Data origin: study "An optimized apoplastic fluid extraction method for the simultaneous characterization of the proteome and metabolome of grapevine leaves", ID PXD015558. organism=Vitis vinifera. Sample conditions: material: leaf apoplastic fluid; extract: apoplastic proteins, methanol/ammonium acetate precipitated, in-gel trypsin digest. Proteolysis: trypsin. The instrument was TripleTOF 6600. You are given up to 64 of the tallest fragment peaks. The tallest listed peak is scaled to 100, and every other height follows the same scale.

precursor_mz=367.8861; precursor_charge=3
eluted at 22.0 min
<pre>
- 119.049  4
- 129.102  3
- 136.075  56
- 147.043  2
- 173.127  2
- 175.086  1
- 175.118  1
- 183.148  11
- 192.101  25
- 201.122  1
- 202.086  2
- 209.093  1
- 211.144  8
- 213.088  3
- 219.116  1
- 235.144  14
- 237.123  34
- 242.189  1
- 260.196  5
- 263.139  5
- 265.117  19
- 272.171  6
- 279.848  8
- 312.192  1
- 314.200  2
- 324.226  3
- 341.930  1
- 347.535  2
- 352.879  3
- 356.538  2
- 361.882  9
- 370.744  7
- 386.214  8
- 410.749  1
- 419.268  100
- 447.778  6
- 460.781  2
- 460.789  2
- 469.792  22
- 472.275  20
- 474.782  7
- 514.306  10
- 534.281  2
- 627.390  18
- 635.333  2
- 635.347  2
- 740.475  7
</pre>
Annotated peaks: y7(2+) 419.268, immonium Y 136.075, a2 237.123, y8(2+) 469.792, b2 265.117, y5 627.390, internal PL-CO 183.148, y4 514.306, p-H2O(3+) 361.882, internal PL 211.144, y7(3+) 279.848, y3 386.214, y6(2+) 370.744, y6 740.475, y2 272.171, internal PLL 324.226, y5(2+) 314.200, y8-H2O(2+) 460.789, y1 175.118, internal TPL 312.192, internal LK 242.189
Peptide call: YTPLLKNPR (99%)
Error: +2.0 ppm
Matched intensity: 74%